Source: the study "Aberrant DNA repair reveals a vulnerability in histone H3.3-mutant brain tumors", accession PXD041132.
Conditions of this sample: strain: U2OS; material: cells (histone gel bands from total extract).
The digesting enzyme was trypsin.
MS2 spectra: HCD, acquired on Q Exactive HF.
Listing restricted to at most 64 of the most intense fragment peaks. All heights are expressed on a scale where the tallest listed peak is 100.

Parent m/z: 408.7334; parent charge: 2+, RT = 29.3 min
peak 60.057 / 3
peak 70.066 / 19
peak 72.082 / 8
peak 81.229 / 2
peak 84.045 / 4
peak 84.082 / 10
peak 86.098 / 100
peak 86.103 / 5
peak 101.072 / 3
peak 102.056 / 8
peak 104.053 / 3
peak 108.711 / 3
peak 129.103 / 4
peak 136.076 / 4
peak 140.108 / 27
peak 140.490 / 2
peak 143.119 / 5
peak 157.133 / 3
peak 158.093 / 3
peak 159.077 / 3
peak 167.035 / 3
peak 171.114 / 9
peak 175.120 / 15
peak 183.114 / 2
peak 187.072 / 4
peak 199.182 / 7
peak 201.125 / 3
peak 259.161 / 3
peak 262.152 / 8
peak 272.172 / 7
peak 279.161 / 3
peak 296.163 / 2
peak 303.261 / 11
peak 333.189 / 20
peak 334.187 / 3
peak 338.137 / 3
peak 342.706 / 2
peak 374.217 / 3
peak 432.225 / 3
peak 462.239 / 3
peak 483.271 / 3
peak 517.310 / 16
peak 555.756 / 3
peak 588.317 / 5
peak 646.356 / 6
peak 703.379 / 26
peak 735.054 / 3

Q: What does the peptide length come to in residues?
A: A total of 7 residues.

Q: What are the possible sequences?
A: LGEK(+56.03)ASR, high, 90%

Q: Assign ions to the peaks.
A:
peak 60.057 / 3 ?
peak 70.066 / 19 ?
peak 72.082 / 8 ?
peak 81.229 / 2 ?
peak 84.045 / 4 imm(E-H2O)
peak 84.082 / 10 ?
peak 86.098 / 100 imm(L/I)
peak 86.103 / 5 ?
peak 101.072 / 3 ?
peak 102.056 / 8 imm(E)
peak 104.053 / 3 ?
peak 108.711 / 3 ?
peak 129.103 / 4 ?
peak 136.076 / 4 ?
peak 140.108 / 27 ?
peak 140.490 / 2 ?
peak 143.119 / 5 a2
peak 157.133 / 3 ?
peak 158.093 / 3 y1-NH3
peak 159.077 / 3 int(AS)
peak 167.035 / 3 ?
peak 171.114 / 9 b2
peak 175.120 / 15 y1
peak 183.114 / 2 ?
peak 187.072 / 4 int(GE)
peak 199.182 / 7 ?
peak 201.125 / 3 ?
peak 259.161 / 3 y4++
peak 262.152 / 8 y2
peak 272.172 / 7 ?
peak 279.161 / 3 ?
peak 296.163 / 2 ?
peak 303.261 / 11 ?
peak 333.189 / 20 y3
peak 334.187 / 3 ?
peak 338.137 / 3 ?
peak 342.706 / 2 ?
peak 374.217 / 3 ?
peak 432.225 / 3 ?
peak 462.239 / 3 ?
peak 483.271 / 3 ?
peak 517.310 / 16 y4
peak 555.756 / 3 ?
peak 588.317 / 5 ?
peak 646.356 / 6 y5
peak 703.379 / 26 y6
peak 735.054 / 3 ?

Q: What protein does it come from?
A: LIM domain-containing protein ajuba (AJUBA, Q96IF1), residues 4 to 10.

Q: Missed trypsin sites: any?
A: No missed cleavages.

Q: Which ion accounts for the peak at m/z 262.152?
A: The signal at m/z 262.152 corresponds to y2, namely the last 2 residues (SR), charge 1+.